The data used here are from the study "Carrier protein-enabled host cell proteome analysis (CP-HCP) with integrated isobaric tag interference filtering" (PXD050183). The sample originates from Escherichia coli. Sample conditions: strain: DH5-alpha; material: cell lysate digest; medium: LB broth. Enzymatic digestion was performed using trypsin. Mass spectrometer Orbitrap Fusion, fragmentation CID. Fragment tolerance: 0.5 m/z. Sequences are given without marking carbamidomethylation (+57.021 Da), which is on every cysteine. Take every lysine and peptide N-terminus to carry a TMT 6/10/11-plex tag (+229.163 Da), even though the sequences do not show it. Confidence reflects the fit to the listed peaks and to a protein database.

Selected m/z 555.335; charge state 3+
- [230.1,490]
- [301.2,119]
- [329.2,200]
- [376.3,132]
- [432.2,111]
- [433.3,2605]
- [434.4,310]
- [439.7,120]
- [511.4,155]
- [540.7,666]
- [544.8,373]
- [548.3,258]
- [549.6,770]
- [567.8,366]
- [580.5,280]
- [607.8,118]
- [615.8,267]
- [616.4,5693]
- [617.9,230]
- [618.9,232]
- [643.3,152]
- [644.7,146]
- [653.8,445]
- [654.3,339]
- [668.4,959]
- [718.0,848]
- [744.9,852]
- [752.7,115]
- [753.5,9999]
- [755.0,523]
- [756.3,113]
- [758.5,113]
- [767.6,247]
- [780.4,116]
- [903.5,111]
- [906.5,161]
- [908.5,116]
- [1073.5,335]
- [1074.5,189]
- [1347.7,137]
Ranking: no reliable match